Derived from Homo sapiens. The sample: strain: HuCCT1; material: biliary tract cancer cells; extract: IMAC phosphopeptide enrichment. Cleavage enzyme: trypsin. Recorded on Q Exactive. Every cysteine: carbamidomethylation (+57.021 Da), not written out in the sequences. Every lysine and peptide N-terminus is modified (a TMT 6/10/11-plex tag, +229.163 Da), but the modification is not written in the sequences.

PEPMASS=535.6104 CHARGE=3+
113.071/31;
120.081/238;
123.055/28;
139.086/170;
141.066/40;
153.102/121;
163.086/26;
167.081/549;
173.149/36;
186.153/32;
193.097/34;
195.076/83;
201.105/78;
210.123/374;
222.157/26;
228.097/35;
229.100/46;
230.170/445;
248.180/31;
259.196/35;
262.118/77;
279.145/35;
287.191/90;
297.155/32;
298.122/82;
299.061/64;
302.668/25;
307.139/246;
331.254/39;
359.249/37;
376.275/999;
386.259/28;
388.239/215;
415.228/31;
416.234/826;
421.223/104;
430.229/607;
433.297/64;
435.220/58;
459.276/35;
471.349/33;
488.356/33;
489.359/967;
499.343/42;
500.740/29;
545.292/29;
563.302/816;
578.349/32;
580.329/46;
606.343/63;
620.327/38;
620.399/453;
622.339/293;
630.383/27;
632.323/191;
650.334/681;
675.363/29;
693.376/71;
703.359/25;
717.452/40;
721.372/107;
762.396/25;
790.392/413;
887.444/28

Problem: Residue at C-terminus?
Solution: Residue: lysine (K).

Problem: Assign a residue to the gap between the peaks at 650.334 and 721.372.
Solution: The gap equals 71.038 and corresponds to alanine (A), which has a residue mass of 71.037.

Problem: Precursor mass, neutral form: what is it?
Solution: Multiplying (m/z − 1.00728) by 3 gives a neutral mass of 1603.809 Da.

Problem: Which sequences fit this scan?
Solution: GEFSAS[Phospho]PMLK - 99%

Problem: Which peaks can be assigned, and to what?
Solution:
* 120.081 = immonium F
* 201.105 = int PM-CO
* 229.100 = int PM
* 230.170 = tag ion
* 259.196 = a1
* 287.191 = b1
* 359.249 = y1-NH3
* 376.275 = y1
* 388.239 = a2
* 416.234 = b2
* 471.349 = y2-H2O
* 489.359 = y2
* 545.292 = b3-H2O
* 563.302 = b3
* 620.399 = y3
* 622.339 = a4
* 632.323 = b4-H2O
* 650.334 = b4
* 693.376 = a5
* 703.359 = b5-H2O
* 717.452 = y4
* 721.372 = b5
* 790.392 = b6-H3PO4
* 887.444 = b7-H3PO4

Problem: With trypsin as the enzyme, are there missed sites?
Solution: None were missed.